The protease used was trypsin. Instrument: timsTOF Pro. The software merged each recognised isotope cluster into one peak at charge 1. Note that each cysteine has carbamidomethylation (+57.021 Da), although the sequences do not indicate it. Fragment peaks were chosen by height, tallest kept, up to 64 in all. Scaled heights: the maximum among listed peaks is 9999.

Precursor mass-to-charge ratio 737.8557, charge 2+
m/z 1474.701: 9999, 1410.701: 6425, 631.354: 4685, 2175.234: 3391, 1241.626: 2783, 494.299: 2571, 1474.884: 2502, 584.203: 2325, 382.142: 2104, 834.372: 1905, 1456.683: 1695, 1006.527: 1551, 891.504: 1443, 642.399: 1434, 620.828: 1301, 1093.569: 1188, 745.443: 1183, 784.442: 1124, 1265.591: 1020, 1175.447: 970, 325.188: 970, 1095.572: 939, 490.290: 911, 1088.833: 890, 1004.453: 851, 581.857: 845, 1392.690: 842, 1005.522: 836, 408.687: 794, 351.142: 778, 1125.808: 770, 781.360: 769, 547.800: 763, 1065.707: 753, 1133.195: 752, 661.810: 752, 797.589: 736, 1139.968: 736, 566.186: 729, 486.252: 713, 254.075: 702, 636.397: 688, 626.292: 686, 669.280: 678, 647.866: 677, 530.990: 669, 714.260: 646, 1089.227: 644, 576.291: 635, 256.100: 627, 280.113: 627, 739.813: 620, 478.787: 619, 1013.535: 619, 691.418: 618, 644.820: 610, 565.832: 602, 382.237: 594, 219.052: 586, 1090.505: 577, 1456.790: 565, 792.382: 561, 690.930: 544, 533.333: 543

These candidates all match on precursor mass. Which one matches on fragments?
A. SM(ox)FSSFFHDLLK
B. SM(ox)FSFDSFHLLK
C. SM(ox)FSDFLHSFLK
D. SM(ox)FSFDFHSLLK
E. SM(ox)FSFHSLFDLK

It is C, SM(ox)FSDFLHSFLK.

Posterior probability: 0.99
Peak labels: {"382.142": "b3", "494.299": "y4", "566.186": "b5-H2O", "584.203": "b5", "620.828": "y10 2+", "631.354": "y5", "891.504": "y7", "1004.453": "b9-CH4SO", "1006.527": "y8", "1093.569": "y9", "1474.701": "p"}